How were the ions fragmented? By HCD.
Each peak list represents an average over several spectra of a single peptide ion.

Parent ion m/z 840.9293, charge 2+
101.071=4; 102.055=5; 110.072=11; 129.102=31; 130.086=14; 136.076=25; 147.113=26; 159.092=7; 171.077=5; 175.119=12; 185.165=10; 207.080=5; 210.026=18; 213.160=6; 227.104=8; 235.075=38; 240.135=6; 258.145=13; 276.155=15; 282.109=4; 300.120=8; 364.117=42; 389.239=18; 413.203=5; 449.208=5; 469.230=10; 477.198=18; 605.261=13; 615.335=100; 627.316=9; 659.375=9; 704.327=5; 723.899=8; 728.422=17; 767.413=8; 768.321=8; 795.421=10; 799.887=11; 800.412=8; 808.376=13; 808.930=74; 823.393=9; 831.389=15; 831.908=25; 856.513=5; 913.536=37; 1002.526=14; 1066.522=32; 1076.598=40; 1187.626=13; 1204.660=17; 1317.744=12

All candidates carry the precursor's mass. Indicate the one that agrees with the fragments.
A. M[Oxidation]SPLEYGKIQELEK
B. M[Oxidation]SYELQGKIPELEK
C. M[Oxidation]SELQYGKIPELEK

It is C, M[Oxidation]SELQYGKIPELEK. In terms of matched b and y ions, the counts are 6 for A, 12 for B and 19 for C.

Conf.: firm
Marked peaks: y1 147.11 | y2 276.16 | y3 389.24 | y5 615.34 | y6 728.42 | y7 856.51 | y8 913.54 | y9 1076.60 | y10 1204.66 | y11 1317.74 | y11 2+ 659.38 | y12 2+ 723.90 | y13 2+ 767.41 | b2 235.08 | b3 364.12 | b4 477.20 | b5 605.26 | b6 768.32 | b9 1066.52 | y1-H2O 129.10 | y1-NH3 130.09 | y2-H2O 258.15 | y10-NH3 1187.63 | b2-CH4SO 171.08 | b3-CH4SO 300.12 | b4-CH4SO 413.20 | b6-CH4SO 704.33 | b9-CH4SO 1002.53 | a2 207.08 | a4 449.21 | precursor-CH4SO 2+ 808.93 | internal-PE 227.10 | internal-PELE 469.23 | Imm-Q 101.07 | Imm-E 102.06 | Imm-Y 136.08